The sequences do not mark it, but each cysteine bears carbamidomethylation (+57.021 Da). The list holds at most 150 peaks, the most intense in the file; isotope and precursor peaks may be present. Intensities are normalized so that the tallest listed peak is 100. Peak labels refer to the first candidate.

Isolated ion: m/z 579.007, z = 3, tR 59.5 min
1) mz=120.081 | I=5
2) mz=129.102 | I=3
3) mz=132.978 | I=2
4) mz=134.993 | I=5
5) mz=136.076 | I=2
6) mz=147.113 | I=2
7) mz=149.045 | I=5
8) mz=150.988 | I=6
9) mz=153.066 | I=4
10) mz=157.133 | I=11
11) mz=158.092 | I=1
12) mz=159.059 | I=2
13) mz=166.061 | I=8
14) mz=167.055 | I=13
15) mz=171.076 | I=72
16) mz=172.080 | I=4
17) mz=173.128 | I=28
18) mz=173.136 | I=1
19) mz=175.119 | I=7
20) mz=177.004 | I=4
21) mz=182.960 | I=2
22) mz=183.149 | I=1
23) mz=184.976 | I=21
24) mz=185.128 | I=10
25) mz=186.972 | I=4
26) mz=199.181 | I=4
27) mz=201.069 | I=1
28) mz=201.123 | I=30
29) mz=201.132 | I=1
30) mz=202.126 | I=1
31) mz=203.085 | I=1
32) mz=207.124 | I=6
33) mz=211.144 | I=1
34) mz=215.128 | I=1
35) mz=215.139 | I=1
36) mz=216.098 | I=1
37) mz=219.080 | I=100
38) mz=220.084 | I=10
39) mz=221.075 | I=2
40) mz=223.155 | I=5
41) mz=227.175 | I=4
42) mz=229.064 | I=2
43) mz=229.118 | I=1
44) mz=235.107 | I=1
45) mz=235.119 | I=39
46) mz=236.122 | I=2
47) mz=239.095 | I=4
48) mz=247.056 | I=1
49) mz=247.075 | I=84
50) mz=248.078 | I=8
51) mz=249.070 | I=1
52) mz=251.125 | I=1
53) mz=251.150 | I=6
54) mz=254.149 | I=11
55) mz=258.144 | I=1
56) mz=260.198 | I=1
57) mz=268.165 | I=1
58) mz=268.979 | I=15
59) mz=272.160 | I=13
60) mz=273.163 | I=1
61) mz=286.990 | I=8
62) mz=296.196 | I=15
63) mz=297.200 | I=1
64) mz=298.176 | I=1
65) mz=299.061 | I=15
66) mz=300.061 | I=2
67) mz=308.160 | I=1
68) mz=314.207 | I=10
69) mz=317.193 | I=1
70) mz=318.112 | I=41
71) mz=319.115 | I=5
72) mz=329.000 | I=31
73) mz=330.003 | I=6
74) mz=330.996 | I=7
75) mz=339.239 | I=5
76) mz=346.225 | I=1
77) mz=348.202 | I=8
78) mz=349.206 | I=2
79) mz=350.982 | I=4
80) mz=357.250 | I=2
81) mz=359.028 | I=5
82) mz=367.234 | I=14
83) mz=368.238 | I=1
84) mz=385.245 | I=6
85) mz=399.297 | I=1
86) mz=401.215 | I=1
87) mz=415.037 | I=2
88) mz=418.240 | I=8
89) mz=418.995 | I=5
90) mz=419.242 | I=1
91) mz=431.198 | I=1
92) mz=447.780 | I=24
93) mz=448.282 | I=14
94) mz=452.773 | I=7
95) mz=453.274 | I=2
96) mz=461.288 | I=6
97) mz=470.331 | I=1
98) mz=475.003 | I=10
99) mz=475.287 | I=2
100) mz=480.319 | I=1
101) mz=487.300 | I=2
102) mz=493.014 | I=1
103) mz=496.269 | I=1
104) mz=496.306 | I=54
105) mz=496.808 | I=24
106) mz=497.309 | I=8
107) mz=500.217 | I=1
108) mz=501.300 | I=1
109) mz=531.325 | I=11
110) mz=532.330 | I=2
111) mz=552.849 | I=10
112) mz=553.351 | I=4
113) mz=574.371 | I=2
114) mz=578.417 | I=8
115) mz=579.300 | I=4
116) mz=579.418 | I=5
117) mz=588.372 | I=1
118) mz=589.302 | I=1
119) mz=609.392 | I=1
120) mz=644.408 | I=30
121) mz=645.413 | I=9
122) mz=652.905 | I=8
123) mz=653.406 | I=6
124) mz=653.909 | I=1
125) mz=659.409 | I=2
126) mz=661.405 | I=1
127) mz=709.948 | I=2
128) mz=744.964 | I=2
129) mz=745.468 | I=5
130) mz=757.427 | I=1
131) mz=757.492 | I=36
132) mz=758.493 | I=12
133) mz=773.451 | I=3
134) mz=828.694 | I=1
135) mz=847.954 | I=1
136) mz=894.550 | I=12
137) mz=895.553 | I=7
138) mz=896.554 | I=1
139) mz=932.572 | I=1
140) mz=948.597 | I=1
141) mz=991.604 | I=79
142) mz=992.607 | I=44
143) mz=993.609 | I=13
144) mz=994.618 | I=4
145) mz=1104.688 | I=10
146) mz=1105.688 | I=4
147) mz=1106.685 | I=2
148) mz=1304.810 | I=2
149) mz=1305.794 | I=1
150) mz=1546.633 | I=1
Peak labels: 175.119 is y1 +R, 317.193 is y3 +AA, 418.240 is y4 +T, 531.325 is y5 +I, 644.408 is y6 +L, 757.492 is y7 +L, 894.550 is y8 +H, 447.780 is y8 2+, 991.604 is y9 +P, 496.306 is y9 2+, 1104.688 is y10 +L, 552.849 is y10 2+, 609.392 is y11 2+ +I, 1304.810 is y12 +S, 652.905 is y12 2+, 744.964 is y14 2+ +AL, 247.075 is b2 +DM, 318.112 is b3 +A, 431.198 is b4 +L, 158.092 is y1-NH3, 401.215 is y4-NH3, 487.300 is y9-H2O 2+, 229.064 is b2-H2O, 500.217 is b5-H2O, 219.080 is a2, 157.133 is int. AL-CO, 173.128 is int. LS-CO, 183.149 is int. LP-CO, 185.128 is int. AL, 199.181 is int. IL-CO, 201.123 is int. LS, 203.085 is int. MA, 207.124 is int. PH-CO, 211.144 is int. LP, 215.139 is int. IT, 223.155 is int. HL-CO, 227.175 is int. IL, 235.119 is int. PH, 251.150 is int. HL, 254.149 is int. ALS-H2O, 272.160 is int. ALS, 296.196 is int. LSI-H2O, 314.207 is int. LSI, 348.202 is int. LPH, 385.245 is int. ALSI, 461.288 is int. ILPH, 574.371 is int. PHLLI, 202.126 is int. LS isotope, 220.084 is a2 isotope, 236.122 is int. PH isotope, 248.078 is b2 isotope, 273.163 is int. ALS isotope, 297.200 is int. LSI-H2O isotope, 319.115 is b3 isotope, 349.206 is int. LPH isotope, 419.242 is y4 isotope, 448.282 is y8 2+ isotope, 496.808 is y9 2+ isotope, 497.309 is y9 2+ 2nd isotope, 532.330 is y5 isotope, 553.351 is y10 2+ isotope, 645.413 is y6 isotope, 653.406 is y12 2+ isotope, 653.909 is y12 2+ 2nd isotope, 758.493 is y7 isotope, 895.553 is y8 isotope, 896.554 is y8 2nd isotope, 992.607 is y9 isotope, 993.609 is y9 2nd isotope, 994.618 is y9 3rd isotope, 1105.688 is y10 isotope, 1106.685 is y10 2nd isotope
Peptide candidates:
* DMALSILPHLLITAAR, probability 0.99
Chemical formula: C78H135N21O21S; Explained intensity: 71%; Bond coverage: 13 of 15; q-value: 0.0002; Protein match: Threonine synthase (thrC, C7GDG6); Protein positions: 113-128; Taxon: Roseburia intestinalis; Neutral mass: 1733.999 Da; Order not shown by the fragments: D1-M2

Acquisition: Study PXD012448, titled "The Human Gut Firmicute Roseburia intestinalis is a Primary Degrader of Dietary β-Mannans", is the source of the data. Sample source (organism): Roseburia intestinalis L1-82. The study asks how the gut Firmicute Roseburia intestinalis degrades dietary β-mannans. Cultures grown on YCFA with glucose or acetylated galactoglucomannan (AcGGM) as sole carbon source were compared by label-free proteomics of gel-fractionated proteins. The digest was prepared with trypsin. The instrument in this experiment was Q Exactive; ions were fragmented by HCD.